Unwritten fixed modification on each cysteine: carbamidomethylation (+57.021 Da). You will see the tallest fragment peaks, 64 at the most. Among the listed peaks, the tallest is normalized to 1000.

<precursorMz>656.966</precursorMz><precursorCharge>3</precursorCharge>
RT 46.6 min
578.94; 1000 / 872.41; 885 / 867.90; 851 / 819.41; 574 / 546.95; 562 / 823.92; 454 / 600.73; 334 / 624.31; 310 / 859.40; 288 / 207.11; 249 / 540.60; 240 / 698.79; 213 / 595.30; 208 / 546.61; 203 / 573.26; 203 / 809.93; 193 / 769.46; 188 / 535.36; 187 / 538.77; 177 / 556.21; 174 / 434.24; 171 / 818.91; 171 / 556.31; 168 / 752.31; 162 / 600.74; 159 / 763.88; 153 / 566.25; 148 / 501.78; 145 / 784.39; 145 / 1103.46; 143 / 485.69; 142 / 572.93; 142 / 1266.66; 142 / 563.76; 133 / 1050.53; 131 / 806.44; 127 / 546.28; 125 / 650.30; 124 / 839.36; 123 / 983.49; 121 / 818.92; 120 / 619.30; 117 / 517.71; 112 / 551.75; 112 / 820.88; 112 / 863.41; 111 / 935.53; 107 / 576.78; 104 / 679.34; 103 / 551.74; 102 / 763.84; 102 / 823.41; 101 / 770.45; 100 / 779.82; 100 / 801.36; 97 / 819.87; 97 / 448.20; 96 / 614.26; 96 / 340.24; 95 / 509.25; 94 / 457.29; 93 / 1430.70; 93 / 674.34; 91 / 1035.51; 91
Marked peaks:
| m/z | ion |
|---|---|
| 752.31 | y6 |
| 600.73 | y10^2+ |
| 698.79 | y12^2+ +PV |
| 867.90 | y15^2+ +PIK |
| 578.94 | y15^3+ |
| 769.46 | b7 |
| 551.74 | y10-H3PO4^2+ |
| 818.92 | y15-H3PO4^2+ |
| 935.53 | b9-H3PO4 |
| 207.11 | a2 |
| 624.31 | precursor-H3PO4^3+ |
| 535.36 | internal PIKPV |
Proposed peptide: SFPIKPVPS[+79.9663]PSWSGSCR
Estimated probability: 0.85
Modifications: phosphorylation on S9
Calculated monoisotopic mass: 1967.8965 Da
Cleavages seen: 4 of 16
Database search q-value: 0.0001
From protein: Sentrin-specific protease 1 (SENP1, Q9P0U3)
Protein positions: 149-165
Order taken from the database: S1-F2, P3-K5, P6-V7, P8-S11, W12-R17

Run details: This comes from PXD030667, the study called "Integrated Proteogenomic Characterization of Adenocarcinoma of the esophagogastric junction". Organism(s): Homo sapiens. Peptides were produced with trypsin as the protease. For these measurements the instrument was autoflex.